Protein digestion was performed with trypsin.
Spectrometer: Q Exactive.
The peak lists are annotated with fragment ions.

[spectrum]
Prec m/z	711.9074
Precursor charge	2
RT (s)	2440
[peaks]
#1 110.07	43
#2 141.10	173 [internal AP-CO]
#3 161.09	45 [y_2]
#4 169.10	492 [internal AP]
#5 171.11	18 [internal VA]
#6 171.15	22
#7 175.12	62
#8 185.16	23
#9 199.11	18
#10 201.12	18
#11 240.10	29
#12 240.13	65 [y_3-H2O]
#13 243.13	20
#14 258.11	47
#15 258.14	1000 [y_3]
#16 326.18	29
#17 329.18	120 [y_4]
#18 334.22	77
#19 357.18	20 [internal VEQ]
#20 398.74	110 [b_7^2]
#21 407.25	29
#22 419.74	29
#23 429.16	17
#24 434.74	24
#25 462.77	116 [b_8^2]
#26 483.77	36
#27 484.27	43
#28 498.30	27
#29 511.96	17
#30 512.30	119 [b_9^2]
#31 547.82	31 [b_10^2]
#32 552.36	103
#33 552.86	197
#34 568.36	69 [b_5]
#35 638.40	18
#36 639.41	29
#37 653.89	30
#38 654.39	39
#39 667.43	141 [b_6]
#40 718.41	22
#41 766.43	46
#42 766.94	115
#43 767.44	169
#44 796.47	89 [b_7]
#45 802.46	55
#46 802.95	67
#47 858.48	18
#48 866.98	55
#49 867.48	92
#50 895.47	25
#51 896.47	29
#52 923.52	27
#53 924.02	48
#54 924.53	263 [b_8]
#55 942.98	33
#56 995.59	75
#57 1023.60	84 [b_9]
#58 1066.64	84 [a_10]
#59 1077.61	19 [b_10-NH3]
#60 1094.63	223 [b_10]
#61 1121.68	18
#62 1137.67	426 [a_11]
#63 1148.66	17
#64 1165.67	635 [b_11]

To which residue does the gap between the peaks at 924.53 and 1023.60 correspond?
It works out to 99.07, which fits valine (V) (residue mass 99.07).

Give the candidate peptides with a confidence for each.
RVVNVVEQVAAPAA [0.99]

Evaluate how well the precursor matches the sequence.
theoretical_mz=711.9068; error=+0.8 ppm.